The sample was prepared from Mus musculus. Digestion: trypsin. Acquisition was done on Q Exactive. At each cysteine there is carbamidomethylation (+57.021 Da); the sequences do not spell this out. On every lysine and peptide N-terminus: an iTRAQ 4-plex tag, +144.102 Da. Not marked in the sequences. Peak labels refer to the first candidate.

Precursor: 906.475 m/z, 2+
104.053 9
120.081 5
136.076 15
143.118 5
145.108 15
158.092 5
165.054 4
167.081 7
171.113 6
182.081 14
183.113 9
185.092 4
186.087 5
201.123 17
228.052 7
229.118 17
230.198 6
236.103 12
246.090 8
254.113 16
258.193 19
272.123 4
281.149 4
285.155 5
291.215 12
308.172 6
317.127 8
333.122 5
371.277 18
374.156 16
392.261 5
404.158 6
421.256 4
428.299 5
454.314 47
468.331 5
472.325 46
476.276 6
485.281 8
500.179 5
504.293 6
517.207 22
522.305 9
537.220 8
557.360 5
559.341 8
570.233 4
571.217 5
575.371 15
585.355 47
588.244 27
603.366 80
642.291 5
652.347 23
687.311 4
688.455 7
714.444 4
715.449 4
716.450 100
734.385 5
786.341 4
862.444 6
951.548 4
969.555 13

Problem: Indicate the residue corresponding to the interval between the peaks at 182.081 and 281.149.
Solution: Measured gap 99.068 versus residue mass 99.068: a match to valine (V).

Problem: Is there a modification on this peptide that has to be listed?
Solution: Nope.

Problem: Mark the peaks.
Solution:
716.450 b5
603.366 b4
454.314 b3-H2O
585.355 b4-H2O
472.325 b3
588.244 int(PSSMNA)
517.207 int(PSSMN)
258.193 b1
371.277 b2
229.118 int(VE)
201.123 int(VE-CO)
254.113 int(PSS-H2O)
136.076 imm Y
145.108 tag ion
575.371 a4
182.081 y1
969.555 b8-H2O
104.053 imm M
246.090 int(MN)
317.127 int(MNA)
688.455 a5
167.081 int(PS-H2O)
404.158 int(SMNA)
230.198 a1
171.113 int(AV)
186.087 int(NA)
158.092 int(NA-CO)
285.155 int(NAV)
143.118 int(AV-CO)
333.122 int(SMN)
185.092 int(PS)
272.123 int(PSS)
281.149 y2

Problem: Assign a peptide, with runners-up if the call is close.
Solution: IITMLPSSMNAVEVY (very strong, 99%)

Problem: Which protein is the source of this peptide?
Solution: 3-hydroxyisobutyrate dehydrogenase, mitochondrial (Hibadh, Q99L13), residues 98 to 112.

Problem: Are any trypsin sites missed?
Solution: None.

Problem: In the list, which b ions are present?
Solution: b1, b2, b3, b4 and b5.

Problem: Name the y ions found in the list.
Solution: y1 and y2.